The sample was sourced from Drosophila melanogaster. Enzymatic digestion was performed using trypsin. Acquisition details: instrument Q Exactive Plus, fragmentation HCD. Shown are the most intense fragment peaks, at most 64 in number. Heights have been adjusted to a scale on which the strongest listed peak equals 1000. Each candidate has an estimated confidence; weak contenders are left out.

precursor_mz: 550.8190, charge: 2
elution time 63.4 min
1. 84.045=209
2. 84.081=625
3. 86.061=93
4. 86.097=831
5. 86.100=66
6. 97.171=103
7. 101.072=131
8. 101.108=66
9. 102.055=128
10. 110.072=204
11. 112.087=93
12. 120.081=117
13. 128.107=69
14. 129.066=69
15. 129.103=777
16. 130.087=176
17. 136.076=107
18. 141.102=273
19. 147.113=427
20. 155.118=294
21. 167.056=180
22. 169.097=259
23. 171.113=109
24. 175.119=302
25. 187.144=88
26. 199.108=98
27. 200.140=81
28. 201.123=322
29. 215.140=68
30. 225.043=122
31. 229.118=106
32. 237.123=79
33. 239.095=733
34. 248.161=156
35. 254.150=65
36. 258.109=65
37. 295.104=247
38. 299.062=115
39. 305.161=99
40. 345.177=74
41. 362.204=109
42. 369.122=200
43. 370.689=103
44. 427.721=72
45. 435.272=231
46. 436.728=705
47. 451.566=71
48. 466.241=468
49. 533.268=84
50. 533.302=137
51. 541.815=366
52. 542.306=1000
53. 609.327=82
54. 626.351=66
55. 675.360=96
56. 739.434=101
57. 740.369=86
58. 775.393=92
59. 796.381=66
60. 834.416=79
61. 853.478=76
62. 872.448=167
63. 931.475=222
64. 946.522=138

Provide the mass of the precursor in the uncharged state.
It is 1099.623 Da, since (m/z − 1.00728) × 2 gives that value.

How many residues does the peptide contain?
The peptide is 10 residues long.

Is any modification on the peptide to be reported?
Yes, specifically an acetaldehyde adduct on the N-terminus.

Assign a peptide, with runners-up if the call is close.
{"(+26)-KGTLEALNTK": "90%"}

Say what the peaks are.
84.045 -> imm. E-H2O; 84.081 -> imm. K-NH3; 86.097 -> imm. L/I; 101.108 -> imm. K; 102.055 -> imm. E; 129.103 -> y_1-H2O+; 130.087 -> y_1-NH3+; 147.113 -> y_1+; 155.118 -> b_1+; 248.161 -> y_2+; 345.177 -> y_3-NH3+; 362.204 -> y_3+; 541.815 -> p-H2O++; 542.306 -> p-NH3++; 609.327 -> b_6-NH3+; 626.351 -> b_6+; 739.434 -> b_7+; 853.478 -> b_8+; 946.522 -> y_9+

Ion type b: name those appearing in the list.
b1, b6, b7 and b8.

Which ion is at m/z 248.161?
m/z 248.161 is due to y_2+, that is, the last 2 residues (TK), charge 1+.